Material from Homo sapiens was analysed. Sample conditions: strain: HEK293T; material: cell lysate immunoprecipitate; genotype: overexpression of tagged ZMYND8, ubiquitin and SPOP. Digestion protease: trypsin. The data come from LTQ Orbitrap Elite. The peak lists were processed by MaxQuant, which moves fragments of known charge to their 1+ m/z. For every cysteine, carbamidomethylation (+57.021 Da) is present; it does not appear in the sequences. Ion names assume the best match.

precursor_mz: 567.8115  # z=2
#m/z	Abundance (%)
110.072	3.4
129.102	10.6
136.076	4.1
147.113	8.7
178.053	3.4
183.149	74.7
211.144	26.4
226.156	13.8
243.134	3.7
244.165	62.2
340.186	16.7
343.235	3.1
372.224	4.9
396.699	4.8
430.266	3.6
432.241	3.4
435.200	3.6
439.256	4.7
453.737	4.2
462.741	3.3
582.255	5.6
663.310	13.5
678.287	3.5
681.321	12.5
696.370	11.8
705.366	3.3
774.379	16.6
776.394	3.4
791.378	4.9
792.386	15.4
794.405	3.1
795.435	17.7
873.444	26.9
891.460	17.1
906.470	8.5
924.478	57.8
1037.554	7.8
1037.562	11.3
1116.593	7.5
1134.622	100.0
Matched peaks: {"147.113": "y1+ +K", "244.165": "y2+ +P", "343.235": "y3+ +V", "430.266": "y4+ +S", "696.370": "y6+ +EH", "795.435": "y7+ +V", "924.478": "y8+ +E", "462.741": "y8++", "1037.562": "y9+ +I", "211.144": "b2+ +PI", "340.186": "b3+ +E", "439.256": "b4+ +V", "705.366": "b6+ +EH", "792.386": "b7+ +S", "396.699": "b7++", "891.460": "b8+ +V", "129.102": "y1-H2O+", "226.156": "y2-H2O+", "906.470": "y8-H2O+", "453.737": "y8-H2O++", "774.379": "b7-H2O+", "873.444": "b8-H2O+", "183.149": "a2+", "1134.622": "p+", "243.134": "int. IE", "110.072": "immonium H"}
Possible sequences:
1) PIEVEHSVPK (almost certain, 99%)
PTMs: none
Precursor error: +0.3 ppm
Share of listed intensity explained: 87%
Bond coverage: 8 of 9
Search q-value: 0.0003
Species: Homo sapiens
Measured neutral mass: 1133.608 Da